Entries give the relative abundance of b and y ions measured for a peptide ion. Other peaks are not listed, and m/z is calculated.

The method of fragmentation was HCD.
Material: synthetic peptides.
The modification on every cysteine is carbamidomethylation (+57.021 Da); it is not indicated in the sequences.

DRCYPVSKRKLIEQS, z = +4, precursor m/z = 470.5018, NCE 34
106.050 [48%] y1
216.587 [5%] b3²⁺
234.108 [2%] y2
272.135 [22%] b2
298.118 [4%] b4²⁺
346.645 [16%] b5²⁺
359.211 [1%] y6²⁺
396.179 [1%] b6²⁺
396.575 [1%] y10³⁺
430.896 [1%] b10³⁺
432.166 [100%] b3
439.695 [1%] b7²⁺
468.591 [3%] b11³⁺
476.235 [1%] y4
501.309 [4%] y8²⁺
506.285 [8%] b12³⁺
544.825 [7%] y9²⁺
549.300 [22%] b13³⁺
591.986 [8%] b14³⁺
594.359 [6%] y10²⁺
595.229 [50%] b4
642.885 [11%] y11²⁺
645.840 [1%] b10²⁺
702.382 [3%] b11²⁺
758.924 [2%] b12²⁺
791.350 [1%] b6
823.446 [2%] b13²⁺
1088.642 [1%] y9

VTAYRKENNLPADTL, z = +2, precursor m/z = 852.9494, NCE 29
132.102 [1%] y1
201.123 [6%] b2
233.150 [6%] y2
272.160 [1%] b3
348.177 [3%] y3
419.214 [1%] y4
435.224 [1%] b4
481.756 [1%] b8²⁺
516.266 [100%] y5
538.778 [2%] b9²⁺
591.325 [4%] b5
595.320 [12%] b10²⁺
629.350 [7%] y6
635.841 [1%] y11²⁺
643.846 [10%] b11²⁺
679.365 [14%] b12²⁺
717.373 [1%] y12²⁺
719.420 [4%] b6
736.878 [66%] b13²⁺
743.393 [1%] y7
752.891 [3%] y13²⁺
787.402 [20%] b14²⁺
803.415 [4%] y14²⁺
848.462 [7%] b7
857.436 [1%] y8
962.505 [4%] b8
1076.548 [13%] b9
1114.574 [2%] y10
1189.632 [83%] b10
1270.675 [2%] y11
1286.685 [1%] b11
1357.722 [2%] b12
1433.738 [1%] y12
1472.749 [4%] b13
1504.775 [1%] y13

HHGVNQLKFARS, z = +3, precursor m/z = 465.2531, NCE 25
106.050 [9%] y1
275.125 [29%] b2
304.679 [7%] y5²⁺
337.162 [17%] b6²⁺
361.221 [12%] y6²⁺
480.257 [45%] y4
531.286 [8%] b9²⁺
545.258 [7%] b5
560.317 [100%] y10²⁺
608.352 [32%] y5
628.847 [87%] y11²⁺
673.316 [18%] b6
721.436 [9%] y6
786.401 [15%] b7

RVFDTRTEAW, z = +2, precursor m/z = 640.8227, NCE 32
205.097 [11%] y1
256.177 [2%] b2
276.134 [8%] y2
388.214 [6%] b6²⁺
403.245 [3%] b3
405.177 [1%] y3
438.738 [3%] b7²⁺
503.259 [21%] b8²⁺
506.225 [1%] y4
518.272 [100%] b4
538.778 [9%] b9²⁺
619.320 [8%] b5
662.326 [2%] y5
763.373 [92%] y6
878.400 [3%] y7
1025.469 [9%] y8
1124.537 [9%] y9

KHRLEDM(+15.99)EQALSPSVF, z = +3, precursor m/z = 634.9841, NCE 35
166.086 [100%] y1
265.155 [11%] y2
449.239 [6%] y4
528.251 [6%] b8²⁺
592.280 [21%] b9²⁺
627.798 [41%] b10²⁺
684.340 [36%] b11²⁺
727.856 [35%] b12²⁺
776.383 [5%] b13²⁺
779.416 [10%] b6
819.899 [8%] b14²⁺

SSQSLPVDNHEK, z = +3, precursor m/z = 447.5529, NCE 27
147.113 [3%] y1
175.071 [19%] b2
264.132 [3%] y4²⁺
276.155 [2%] y2
303.130 [3%] b3
321.646 [1%] y5²⁺
390.162 [4%] b4
419.706 [100%] y7²⁺
476.248 [11%] y8²⁺
503.246 [3%] b5
519.764 [15%] y9²⁺
527.257 [6%] y4
583.794 [12%] y10²⁺
600.299 [3%] b6
627.310 [5%] y11²⁺
642.284 [17%] y5
741.353 [6%] y6
838.405 [35%] y7
951.489 [3%] y8
1038.521 [2%] y9

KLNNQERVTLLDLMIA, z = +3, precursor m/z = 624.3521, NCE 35
203.139 [21%] y2
242.186 [2%] b2
334.180 [1%] y3
356.229 [1%] b3
491.775 [1%] b8²⁺
542.299 [3%] b9²⁺
598.331 [1%] b5
598.841 [10%] b10²⁺
637.363 [1%] y11²⁺
655.383 [9%] b11²⁺
712.896 [100%] b12²⁺
727.373 [1%] b6
769.438 [55%] b13²⁺
788.459 [3%] y7
834.959 [15%] b14²⁺
982.543 [1%] b8
1424.786 [1%] b12

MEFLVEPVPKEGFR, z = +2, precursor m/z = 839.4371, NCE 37
175.119 [9%] y1
261.090 [74%] b2
379.209 [17%] y3
408.159 [57%] b3
465.264 [1%] y8²⁺
508.251 [4%] y4
521.243 [8%] b4
636.346 [1%] y5
733.399 [31%] y6
832.468 [6%] y7
929.520 [100%] y8
1058.563 [41%] y9
1157.631 [34%] y10
1270.715 [8%] y11
1417.784 [4%] y12

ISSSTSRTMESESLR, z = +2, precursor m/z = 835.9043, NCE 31
175.119 [100%] y1
201.123 [29%] b2
288.203 [13%] y2
375.187 [3%] b4
375.235 [71%] y3
504.278 [4%] y4
554.774 [6%] y9²⁺
591.310 [68%] y5
598.290 [11%] y10²⁺
648.814 [7%] y11²⁺
692.330 [9%] y12²⁺
719.368 [18%] b7
720.352 [18%] y6
735.846 [13%] y13²⁺
779.362 [8%] y14²⁺
820.416 [9%] b8
851.393 [19%] y7
951.456 [8%] b9
952.440 [45%] y8
1080.499 [39%] b10
1167.531 [5%] b11
1296.574 [31%] b12
1383.606 [13%] b13
1470.685 [4%] y13
1496.690 [20%] b14

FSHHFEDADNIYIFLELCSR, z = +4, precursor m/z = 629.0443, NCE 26
175.119 [11%] y1
422.182 [21%] y3
535.266 [30%] y4
543.717 [7%] b9²⁺
600.739 [68%] b10²⁺
657.281 [100%] b11²⁺
664.308 [58%] y5
738.813 [71%] b12²⁺
777.392 [51%] y6
795.355 [47%] b13²⁺
868.889 [11%] b14²⁺
924.461 [41%] y7
1037.545 [23%] y8
1200.470 [9%] b10
1313.555 [8%] b11

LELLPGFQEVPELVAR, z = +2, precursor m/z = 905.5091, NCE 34
175.119 [26%] y1
243.134 [100%] b2
246.156 [4%] y2
345.224 [2%] y3
356.218 [53%] b3
458.309 [4%] y4
671.362 [19%] y12²⁺
684.404 [45%] y6
727.904 [4%] y13²⁺
783.472 [13%] y7
912.515 [14%] y8
1040.573 [11%] y9
1187.642 [5%] y10
1244.663 [10%] y11
1341.716 [69%] y12

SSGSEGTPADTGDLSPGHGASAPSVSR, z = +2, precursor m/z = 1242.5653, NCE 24
175.119 [6%] y1
262.151 [10%] y2
361.219 [2%] y3
448.167 [3%] b5
545.304 [51%] y5
606.237 [18%] b7
616.341 [17%] y6
703.373 [17%] y7
774.326 [6%] b9
774.410 [8%] y8
798.392 [8%] y17²⁺
831.432 [45%] y9
855.906 [2%] y18²⁺
889.353 [44%] b10
939.951 [93%] y20²⁺
968.491 [9%] y10
990.401 [4%] b11
1018.985 [31%] y22²⁺
1025.512 [4%] y11
1083.506 [5%] y23²⁺
1122.565 [100%] y12
1127.023 [4%] y24²⁺
1155.533 [18%] y25²⁺
1162.449 [34%] b13
1199.049 [2%] y26²⁺
1209.597 [41%] y13
1275.534 [11%] b14
1322.681 [48%] y14
1362.566 [27%] b15
1437.708 [4%] y15
1494.729 [12%] y16
1516.640 [2%] b17
1595.777 [43%] y17
1653.699 [13%] b18
1710.804 [8%] y18
1781.757 [5%] b20
1868.789 [3%] b21
1878.894 [19%] y20
1939.826 [13%] b22